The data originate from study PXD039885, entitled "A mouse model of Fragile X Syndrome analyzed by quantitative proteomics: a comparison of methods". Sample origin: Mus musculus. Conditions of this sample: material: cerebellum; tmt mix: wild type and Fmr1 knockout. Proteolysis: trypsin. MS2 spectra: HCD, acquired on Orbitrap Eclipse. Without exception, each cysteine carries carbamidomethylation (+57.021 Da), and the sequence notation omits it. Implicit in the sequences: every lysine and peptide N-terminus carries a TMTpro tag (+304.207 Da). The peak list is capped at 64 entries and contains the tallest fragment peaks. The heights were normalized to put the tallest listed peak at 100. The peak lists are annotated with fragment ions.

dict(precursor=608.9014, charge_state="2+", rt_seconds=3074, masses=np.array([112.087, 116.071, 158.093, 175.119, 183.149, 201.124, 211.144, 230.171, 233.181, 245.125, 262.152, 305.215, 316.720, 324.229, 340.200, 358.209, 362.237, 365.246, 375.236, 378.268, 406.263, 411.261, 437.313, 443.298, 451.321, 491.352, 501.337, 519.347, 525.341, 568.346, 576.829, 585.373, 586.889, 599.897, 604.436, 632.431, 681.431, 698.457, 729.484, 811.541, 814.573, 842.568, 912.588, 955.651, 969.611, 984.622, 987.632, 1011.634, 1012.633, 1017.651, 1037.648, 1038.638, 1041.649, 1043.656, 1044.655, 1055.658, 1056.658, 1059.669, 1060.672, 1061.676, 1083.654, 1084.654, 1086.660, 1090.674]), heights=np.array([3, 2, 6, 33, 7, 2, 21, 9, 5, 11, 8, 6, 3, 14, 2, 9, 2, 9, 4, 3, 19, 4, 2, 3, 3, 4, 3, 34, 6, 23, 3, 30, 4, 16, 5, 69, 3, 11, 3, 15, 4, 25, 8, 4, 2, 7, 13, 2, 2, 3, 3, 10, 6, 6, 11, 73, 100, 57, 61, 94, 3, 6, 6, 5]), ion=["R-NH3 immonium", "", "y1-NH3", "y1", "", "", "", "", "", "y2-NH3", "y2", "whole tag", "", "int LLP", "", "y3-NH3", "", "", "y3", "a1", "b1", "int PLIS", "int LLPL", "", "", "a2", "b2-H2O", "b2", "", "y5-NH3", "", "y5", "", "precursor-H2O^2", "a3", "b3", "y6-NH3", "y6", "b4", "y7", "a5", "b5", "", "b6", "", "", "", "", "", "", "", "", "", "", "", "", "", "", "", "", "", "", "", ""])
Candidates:
* TLLPLISR (prob. 99%)
Calculated mass: 1215.7875 Da; Mass error: +0.6 ppm; Taxon: Mus musculus; Measured neutral mass: 1215.788 Da; Residues whose order the peaks leave open: none